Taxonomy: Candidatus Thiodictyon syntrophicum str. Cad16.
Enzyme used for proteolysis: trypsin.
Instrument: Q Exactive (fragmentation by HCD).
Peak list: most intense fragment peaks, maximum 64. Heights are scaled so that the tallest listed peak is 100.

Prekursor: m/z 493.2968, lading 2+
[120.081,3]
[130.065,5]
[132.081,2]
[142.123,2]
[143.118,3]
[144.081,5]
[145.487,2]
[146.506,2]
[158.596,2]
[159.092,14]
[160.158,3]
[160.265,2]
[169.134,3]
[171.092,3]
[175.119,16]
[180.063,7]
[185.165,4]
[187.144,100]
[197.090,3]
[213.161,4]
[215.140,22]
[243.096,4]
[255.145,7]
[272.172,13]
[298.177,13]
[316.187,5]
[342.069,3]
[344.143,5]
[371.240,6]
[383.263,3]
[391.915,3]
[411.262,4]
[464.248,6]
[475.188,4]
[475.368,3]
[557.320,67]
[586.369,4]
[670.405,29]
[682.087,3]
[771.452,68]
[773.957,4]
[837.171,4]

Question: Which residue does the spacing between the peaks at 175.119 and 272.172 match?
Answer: The peaks are 97.053 apart, matching proline (P) with residue mass 97.053.

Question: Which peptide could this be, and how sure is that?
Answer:
1. TLTLWVPR	99%

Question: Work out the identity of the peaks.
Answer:
ion	m/z
immonium W	159.092
y1	175.119
a2	187.144
b2	215.140
y2-NH3	255.145
y2	272.172
b3-H2O	298.177
b3	316.187
y3	371.240
b4-H2O	411.262
y4	557.320
y5	670.405
y6	771.452

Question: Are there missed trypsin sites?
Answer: There are none.

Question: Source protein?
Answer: Probable cytosol aminopeptidase (pepA, A0A2K8U783), residues 156 to 163.